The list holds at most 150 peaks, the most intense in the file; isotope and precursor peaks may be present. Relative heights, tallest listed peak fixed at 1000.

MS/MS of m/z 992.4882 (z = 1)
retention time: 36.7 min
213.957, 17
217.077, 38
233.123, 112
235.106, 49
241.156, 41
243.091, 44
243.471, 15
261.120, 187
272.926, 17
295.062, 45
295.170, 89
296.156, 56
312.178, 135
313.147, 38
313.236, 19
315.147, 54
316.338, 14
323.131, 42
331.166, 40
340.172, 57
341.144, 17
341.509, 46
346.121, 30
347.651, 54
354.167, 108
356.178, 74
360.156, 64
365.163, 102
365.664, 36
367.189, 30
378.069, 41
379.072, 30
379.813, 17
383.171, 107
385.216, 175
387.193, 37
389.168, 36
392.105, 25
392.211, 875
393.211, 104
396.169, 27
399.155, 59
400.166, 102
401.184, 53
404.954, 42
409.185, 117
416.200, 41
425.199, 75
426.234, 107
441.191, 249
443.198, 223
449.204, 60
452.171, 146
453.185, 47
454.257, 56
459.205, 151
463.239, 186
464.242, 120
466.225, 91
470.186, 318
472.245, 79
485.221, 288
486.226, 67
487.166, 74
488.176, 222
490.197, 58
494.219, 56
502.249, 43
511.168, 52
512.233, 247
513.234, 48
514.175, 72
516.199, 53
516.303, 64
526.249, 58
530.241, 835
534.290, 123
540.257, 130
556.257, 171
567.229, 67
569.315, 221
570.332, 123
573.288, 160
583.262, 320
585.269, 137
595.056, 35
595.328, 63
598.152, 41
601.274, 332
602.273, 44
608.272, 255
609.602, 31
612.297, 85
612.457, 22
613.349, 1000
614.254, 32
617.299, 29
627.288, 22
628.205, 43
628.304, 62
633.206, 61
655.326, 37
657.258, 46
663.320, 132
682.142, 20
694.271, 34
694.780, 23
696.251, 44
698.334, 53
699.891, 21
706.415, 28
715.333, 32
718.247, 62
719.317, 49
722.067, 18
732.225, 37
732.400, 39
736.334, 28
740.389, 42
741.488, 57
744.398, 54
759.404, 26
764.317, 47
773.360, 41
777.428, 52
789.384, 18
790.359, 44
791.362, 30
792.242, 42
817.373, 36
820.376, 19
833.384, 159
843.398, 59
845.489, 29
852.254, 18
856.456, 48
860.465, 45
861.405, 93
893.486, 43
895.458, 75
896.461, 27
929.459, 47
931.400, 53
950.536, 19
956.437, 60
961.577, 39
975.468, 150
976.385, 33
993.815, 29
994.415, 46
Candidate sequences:
  SELEAAPYL - 99%
Error: -5.3 ppm | Intensity explained: 33% | Cleavages seen: 7 of 8 | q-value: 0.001 | Source protein: General transcription factor 3C polypeptide 2 (GTF3C2, Q8WUA4) | Measured neutral mass: 991.481 Da | Order taken from the database: S1-E2
Interpreted peaks:
217.077: b2
295.170: y2
392.211: y3
393.211: y3 13C
441.191: b4-H2O
459.205: b4
463.239: y4
464.242: y4 13C
502.249: a5
512.233: b5-H2O
513.234: b5-H2O 13C
530.241: b5
534.290: y5
573.288: a6
583.262: b6-H2O
601.274: b6
602.273: b6 13C
663.320: y6
698.334: b7
843.398: b8-H2O
861.405: b8
975.468: parent-NH3

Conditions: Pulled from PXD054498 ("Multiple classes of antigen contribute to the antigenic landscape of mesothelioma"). Biological source: Homo sapiens. Recorded for this sample: material: pleural effusion cells; clinical group: epithelioid malignant pleural mesothelioma; extract: HLA class I peptides (W6/32 immunoprecipitation). The peptides were measured without protease digestion. Instrument for these spectra: Bruker Daltonics timsTOF series.